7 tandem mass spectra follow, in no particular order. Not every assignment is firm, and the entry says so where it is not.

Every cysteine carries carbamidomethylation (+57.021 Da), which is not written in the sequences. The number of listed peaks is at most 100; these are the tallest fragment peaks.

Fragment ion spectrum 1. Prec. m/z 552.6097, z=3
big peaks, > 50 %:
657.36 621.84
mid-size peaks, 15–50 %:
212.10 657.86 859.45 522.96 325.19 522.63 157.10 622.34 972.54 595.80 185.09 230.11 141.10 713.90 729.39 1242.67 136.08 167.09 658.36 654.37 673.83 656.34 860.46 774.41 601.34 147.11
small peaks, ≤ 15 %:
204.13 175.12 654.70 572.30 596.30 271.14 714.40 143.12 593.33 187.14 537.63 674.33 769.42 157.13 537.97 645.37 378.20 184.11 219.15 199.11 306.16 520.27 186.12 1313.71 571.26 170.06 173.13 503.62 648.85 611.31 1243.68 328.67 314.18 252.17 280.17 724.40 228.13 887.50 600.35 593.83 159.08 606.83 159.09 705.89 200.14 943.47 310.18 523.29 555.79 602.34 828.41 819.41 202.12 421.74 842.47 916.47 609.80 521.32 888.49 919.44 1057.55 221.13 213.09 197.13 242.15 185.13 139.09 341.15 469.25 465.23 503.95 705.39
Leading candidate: none found

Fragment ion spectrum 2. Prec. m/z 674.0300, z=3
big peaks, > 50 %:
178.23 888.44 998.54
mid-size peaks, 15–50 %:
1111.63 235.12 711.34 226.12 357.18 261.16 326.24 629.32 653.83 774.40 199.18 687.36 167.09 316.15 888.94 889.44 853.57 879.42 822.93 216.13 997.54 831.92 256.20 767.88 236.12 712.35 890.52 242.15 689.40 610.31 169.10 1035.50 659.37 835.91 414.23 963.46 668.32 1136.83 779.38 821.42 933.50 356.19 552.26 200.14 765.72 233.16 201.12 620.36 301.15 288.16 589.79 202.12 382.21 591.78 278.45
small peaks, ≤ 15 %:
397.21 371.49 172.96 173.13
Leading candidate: none found

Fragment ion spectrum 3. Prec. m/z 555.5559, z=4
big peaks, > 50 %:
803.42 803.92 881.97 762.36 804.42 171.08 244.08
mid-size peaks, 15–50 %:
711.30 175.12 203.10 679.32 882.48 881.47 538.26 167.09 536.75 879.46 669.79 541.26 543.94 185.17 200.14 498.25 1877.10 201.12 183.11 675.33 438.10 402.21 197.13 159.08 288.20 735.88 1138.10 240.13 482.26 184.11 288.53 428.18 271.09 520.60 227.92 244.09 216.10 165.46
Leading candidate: no reliable match

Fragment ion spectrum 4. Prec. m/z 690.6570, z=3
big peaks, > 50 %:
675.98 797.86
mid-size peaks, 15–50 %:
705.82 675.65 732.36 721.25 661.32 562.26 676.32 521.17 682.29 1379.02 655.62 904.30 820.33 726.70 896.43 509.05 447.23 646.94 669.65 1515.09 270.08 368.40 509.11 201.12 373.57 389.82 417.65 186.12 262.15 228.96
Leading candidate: LSS[+79.9663]EYNSGFLEKM[+15.9949]ILN[+0.9840]K, favoured, 70%; LSSEY[+79.9663]NSGFLEKM[+15.9949]ILN[+0.9840]K, outside chance, 15%; LS[+79.9663]SEYNSGFLEKM[+15.9949]ILN[+0.9840]K, outside chance, 10%
What each peak is for the leading candidate:
- b2, 201.12
- y2, 262.15
- b3-H3PO4, 270.08
- y7 2+, 447.23
- b5-H3PO4, 562.26
- b12-H3PO4 2+, 669.65
- b6-H3PO4, 676.32
- y12 2+, 705.82
- b8-H3PO4, 820.33

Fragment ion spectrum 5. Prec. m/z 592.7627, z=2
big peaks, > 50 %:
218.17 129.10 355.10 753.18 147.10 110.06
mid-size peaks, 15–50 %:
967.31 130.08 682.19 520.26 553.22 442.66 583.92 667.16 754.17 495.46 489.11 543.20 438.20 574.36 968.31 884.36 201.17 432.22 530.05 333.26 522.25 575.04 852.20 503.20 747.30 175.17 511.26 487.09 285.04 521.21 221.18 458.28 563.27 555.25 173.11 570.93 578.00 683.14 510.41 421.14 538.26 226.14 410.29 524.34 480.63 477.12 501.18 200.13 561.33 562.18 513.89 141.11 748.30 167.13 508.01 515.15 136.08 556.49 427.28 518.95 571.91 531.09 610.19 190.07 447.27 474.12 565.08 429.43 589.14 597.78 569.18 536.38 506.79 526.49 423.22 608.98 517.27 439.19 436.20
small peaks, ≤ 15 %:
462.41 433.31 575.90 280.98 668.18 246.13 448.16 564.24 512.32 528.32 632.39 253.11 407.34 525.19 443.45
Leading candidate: QPET[+79.9663]KTSADK, favoured, 70%; QPETKTS[+79.9663]ADK, outside chance, 20%; QPETKT[+79.9663]SADK, outside chance, 10%
What each peak is for the leading candidate:
- y1-H2O, 129.10
- y1, 147.10
- b2, 226.14
- y3, 333.26
- b3, 355.10
- b4-H3PO4, 438.20
- p-H2O 2+, 583.92
- b6-H3PO4, 667.16
- b6-H3PO4 isotope, 668.18
- b6-H2O, 747.30

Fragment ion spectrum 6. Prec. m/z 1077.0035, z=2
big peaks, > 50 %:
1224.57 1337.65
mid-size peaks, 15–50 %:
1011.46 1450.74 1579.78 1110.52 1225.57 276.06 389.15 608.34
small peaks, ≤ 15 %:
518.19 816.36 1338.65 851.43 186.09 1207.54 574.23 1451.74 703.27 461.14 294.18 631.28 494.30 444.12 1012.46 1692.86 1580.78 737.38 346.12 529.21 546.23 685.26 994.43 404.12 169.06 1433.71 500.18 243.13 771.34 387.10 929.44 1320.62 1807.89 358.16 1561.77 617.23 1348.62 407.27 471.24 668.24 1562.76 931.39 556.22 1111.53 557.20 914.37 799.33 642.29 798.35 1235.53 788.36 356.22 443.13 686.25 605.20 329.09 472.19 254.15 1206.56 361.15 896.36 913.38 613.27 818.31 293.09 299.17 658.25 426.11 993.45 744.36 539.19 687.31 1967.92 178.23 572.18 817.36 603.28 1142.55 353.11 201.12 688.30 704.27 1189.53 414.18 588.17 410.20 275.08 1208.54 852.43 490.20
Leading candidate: T[+79.9663]LN[+0.9840]IYNNTIN[+0.9840]LIKIS[+79.9663]EK, uncertain, 40%; T[+79.9663]LN[+0.9840]IYN[+0.9840]NT[+79.9663]INLIKISEK, outside chance, 30%; T[+79.9663]LN[+0.9840]IYNN[+0.9840]T[+79.9663]INLIKISEK, outside chance, 10%
What each peak is for the leading candidate:
- y2, 276.06
- b3, 410.20
- y3-NH3, 426.11
- y3, 443.13
- y4-NH3, 539.19
- y4, 556.22
- b5-H3PO4, 588.17
- a5, 658.25
- b5-H2O, 668.24
- b7-H3PO4, 816.36
- b7-H3PO4 isotope, 817.36
- b7-H2O, 896.36
- b7, 914.37
- b9-H2O, 1110.52
- y12-NH3, 1450.74
- b13-H2O, 1579.78
- b14-H2O, 1692.86

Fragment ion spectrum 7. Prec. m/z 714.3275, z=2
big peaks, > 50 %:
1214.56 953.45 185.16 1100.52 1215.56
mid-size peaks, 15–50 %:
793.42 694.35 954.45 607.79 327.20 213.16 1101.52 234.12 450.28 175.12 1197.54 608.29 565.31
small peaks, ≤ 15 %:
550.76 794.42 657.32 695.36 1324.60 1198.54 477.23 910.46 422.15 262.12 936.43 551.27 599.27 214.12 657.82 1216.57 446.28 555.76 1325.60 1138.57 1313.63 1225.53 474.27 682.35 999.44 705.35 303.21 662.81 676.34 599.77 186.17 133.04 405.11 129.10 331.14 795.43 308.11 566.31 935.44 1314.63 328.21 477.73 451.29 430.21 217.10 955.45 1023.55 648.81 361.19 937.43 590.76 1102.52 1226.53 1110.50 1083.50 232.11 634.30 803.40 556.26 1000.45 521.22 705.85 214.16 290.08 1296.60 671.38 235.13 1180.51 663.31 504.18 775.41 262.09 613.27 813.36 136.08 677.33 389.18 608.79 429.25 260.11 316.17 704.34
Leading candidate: N[+0.9840]PNFWN[+0.9840]ILS[+79.9663]IK, uncertain, 55%; NPN[+0.9840]FWN[+0.9840]ILS[+79.9663]IK, outside chance, 35%
What each peak is for the leading candidate:
- y1-H2O, 129.10
- a2, 185.16
- b2, 213.16
- y2, 260.11
- b3 or y5 2+, 327.20
- a4, 446.28
- b4, 474.27
- y7 2+, 477.73
- y8 2+, 551.27
- y10-H3PO4 2+, 607.79
- y10 2+, 657.32
- p-H2O 2+, 705.35
- y7-H2O, 936.43
- y7, 954.45
- y7 isotope, 955.45
- y8-H2O, 1083.50
- y8, 1101.52
- y8 isotope, 1102.52
- y9-H2O, 1197.54
- y10-H3PO4, 1214.56
- y9, 1215.56
- y9 isotope, 1216.57

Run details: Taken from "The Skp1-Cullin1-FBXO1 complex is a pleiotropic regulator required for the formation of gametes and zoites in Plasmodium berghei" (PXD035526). The biological material was derived from Plasmodium berghei anka. Low-resolution MS/MS; allow 0.5 m/z on fragment masses.